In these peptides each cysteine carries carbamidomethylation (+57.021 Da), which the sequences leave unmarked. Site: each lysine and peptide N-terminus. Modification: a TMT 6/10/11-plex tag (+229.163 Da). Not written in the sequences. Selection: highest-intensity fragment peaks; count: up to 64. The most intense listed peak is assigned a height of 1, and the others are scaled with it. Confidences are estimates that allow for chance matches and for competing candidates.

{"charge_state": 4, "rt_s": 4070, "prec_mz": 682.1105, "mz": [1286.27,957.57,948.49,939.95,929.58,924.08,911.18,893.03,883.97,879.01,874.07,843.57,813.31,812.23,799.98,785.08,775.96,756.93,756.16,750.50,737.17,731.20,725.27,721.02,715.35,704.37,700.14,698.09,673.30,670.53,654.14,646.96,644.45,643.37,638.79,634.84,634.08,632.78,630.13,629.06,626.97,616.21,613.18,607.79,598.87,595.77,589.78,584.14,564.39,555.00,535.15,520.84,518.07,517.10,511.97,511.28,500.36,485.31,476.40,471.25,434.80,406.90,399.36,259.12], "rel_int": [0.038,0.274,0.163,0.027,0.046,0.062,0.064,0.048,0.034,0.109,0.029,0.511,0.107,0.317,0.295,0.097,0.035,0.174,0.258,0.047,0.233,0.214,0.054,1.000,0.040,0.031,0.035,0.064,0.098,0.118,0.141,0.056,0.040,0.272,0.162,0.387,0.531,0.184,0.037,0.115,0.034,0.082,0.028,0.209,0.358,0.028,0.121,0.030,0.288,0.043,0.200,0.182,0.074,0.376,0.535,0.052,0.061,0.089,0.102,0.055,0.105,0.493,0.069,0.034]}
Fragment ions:
517.10,y5
259.12,y5++
616.21,y6
715.35,y7
812.23,y8
406.90,y8++
471.25,y9++
721.02,y14++
756.16,y15++
799.98,y16++
843.57,y17++
879.01,y18++
929.58,y19++
434.80,b7++
485.31,b8++
520.84,b9++
564.39,b10++
785.08,b15++
893.03,b17++
957.57,b18++
775.96,b15-H2O++
883.97,b17-H2O++
948.49,b18-H2O++
518.07,y5 isotope
813.31,y8 isotope
Best match: VVNAAIATASSAPGESEEPVVPSASR
Confidence: confident, 99%
Chemical formula: C113[13C]4H194N31[15N]O42
Error: -0.1 ppm
Share of listed intensity explained: 50%
Cleavages seen: 12 of 25
Protein match: Spectrin beta chain (Sptbn2, Q68FG2)
Position in protein: 2322-2347
Observed mass: 2724.413 Da
Order not shown by the fragments: V1-A7, P13-E15, S16-E17, P22-R26

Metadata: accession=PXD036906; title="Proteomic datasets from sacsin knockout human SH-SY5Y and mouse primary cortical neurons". Sample organism: Mus musculus. Peptides were generated by digestion with trypsin. The method of fragmentation was CID. Fragment masses are of low resolution, good to about 0.5 m/z.